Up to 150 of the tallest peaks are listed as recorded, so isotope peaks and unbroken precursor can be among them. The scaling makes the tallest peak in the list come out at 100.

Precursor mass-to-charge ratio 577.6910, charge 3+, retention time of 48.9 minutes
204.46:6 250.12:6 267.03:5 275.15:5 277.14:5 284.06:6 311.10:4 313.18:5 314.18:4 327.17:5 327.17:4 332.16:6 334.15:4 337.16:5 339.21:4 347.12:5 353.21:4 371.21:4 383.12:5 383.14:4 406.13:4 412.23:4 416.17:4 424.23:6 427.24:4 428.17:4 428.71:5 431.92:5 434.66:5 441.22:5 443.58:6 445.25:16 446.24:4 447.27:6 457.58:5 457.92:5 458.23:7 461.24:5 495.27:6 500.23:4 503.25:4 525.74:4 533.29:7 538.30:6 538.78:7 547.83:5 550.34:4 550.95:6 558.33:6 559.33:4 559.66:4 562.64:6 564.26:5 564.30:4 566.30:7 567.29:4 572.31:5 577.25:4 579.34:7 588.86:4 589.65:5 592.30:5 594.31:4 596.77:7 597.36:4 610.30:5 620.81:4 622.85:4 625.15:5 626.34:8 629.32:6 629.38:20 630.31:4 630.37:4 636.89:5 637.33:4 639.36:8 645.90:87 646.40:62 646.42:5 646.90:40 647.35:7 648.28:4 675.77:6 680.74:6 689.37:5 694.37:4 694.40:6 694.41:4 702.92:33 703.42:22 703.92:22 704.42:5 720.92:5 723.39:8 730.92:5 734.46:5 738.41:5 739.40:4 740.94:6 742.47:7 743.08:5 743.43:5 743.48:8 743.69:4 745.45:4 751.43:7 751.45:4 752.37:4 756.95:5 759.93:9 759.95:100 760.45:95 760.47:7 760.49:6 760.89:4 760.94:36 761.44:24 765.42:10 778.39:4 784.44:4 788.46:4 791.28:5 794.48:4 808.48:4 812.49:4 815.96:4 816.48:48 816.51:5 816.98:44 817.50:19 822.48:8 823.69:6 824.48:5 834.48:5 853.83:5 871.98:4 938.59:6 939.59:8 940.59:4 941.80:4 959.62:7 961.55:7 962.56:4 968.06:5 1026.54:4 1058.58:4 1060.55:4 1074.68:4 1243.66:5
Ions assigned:
y3: 275.15
b3: 327.17
y4: 332.16
b4: 441.22
y5: 445.25
y5 M+1: 446.24
b5: 538.30
y6: 558.33
y7: 629.38
y7 M+1: 630.31
b6: 637.33
y13 2+: 645.90
y14 2+: 702.92
y8: 742.47
y15 2+: 759.95
a7: 765.42
y16 2+: 816.48
y10: 938.59
Best candidate: VLNNPVRPVLAILGGAK [99%]
Modified residues: none
Formula: C79H139N23O20
Theoretical neutral mass: 1730.0567 Da
Intensity explained: 27%
From protein: Phosphoglycerate kinase (PGKP, Q66PT3)
Observed mass: 1730.051 Da
Order not fixed by the main ion series: P8-V9, G15-K17

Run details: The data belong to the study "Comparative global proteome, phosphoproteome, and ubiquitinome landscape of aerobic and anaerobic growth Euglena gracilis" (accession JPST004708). Biological source: Euglena gracilis. The sample: strain: NIES-48; material: cells; treatment: aerobic; medium: nitrogen-free modified Cramer-Myers medium pH 3.5; extract: K-epsilon-GG ubiquitin remnant peptide enrichment; method: timsTOF HT, 60 min gradient, DDA. Proteins were digested with trypsin. MS2 resolution: low (0.5 m/z tolerance).